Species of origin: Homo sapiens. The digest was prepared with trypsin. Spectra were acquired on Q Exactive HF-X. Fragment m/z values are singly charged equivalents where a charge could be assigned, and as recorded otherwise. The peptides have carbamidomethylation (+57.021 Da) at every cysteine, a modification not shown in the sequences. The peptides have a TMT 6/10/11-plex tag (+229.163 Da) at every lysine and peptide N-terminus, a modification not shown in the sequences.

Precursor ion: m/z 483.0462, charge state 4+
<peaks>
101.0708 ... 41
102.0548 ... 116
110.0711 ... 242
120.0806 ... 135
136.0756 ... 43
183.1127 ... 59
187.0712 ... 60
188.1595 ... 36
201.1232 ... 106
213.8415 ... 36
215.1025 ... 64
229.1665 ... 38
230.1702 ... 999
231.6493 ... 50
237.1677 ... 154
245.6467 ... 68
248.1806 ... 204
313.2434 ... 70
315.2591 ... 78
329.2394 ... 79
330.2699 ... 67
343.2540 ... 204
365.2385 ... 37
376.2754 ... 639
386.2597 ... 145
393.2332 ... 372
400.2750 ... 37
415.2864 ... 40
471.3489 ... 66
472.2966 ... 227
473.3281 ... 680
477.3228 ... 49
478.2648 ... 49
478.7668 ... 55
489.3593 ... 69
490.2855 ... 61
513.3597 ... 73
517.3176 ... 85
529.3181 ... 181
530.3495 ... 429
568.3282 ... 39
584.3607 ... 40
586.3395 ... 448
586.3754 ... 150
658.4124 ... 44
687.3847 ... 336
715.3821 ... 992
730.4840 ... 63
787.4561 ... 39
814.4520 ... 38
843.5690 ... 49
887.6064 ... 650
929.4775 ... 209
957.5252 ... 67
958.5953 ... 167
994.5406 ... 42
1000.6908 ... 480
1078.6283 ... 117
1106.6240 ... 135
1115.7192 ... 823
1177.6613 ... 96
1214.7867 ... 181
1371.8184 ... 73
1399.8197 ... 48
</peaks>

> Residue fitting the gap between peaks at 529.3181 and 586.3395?
Here the gap is 57.0214, a match for glycine (G) with its residue mass of 57.0215.

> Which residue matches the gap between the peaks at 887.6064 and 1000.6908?
Taking the difference yields 113.0844, in agreement with leucine or isoleucine (L/I), residue mass 113.0841.

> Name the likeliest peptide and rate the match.
LEGGEVDLKGPK, 0.99

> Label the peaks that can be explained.
376.28 = y1 +K, 473.33 = y2 +P, 237.17 = y2^2+, 530.35 = y3 +G, 887.61 = y4 +K, 1000.69 = y5 +L, 1115.72 = y6 +D, 1214.79 = y7 +V, 343.25 = b1 +L, 472.30 = b2 +E, 529.32 = b3 +G, 586.34 = b4 +G, 715.38 = b5 +E, 814.45 = b6 +V, 929.48 = b7 +D, 1399.82 = b9 +LK, 568.33 = b4-H2O, 315.26 = a1, 687.38 = a5, 1371.82 = a9, 187.07 = internal EG, 215.10 = internal VD, 415.29 = internal KG, 471.35 = internal LK, 586.38 = internal DLK, 102.05 = E immonium, 230.17 = whole tag

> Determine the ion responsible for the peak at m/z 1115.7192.
What appears at m/z 1115.7192 is y6, namely the last 6 residues (DLKGPK), charge 1+.

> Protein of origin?
Neuroblast differentiation-associated protein AHNAK (AHNAK, Q09666), residues 4937 to 4948.

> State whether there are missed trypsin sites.
1, on the C-terminal side of K9.

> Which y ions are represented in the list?
y1, y2, y3, y4, y5, y6 and y7.